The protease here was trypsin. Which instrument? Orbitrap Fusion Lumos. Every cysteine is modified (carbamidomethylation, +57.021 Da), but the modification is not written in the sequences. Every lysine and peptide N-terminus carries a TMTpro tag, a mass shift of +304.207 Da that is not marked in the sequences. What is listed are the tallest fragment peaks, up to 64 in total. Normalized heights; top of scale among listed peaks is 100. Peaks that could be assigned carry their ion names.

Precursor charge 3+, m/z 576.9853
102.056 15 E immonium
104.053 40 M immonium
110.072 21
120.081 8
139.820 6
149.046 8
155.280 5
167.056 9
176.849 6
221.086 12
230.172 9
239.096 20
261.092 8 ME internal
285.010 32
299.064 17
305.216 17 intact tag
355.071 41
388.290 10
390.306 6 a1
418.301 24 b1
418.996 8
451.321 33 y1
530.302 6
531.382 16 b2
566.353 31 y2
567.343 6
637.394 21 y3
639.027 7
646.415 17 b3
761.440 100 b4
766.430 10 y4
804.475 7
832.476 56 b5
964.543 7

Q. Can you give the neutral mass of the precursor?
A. Computed: 1727.934 Da. Method: (m/z − 1.00728) × 3.

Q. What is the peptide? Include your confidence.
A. LLDDAMEADK (confident, 99%)

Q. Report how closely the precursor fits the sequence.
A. A theoretical m/z of 576.9826 puts the error at +4.6 ppm.

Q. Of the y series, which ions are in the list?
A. y1, y2, y3 and y4.

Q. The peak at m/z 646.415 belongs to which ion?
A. Assignment for m/z 646.415: b3, i.e. the first 3 residues (LLD), charge 1+.

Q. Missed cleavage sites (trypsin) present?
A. Count: 0.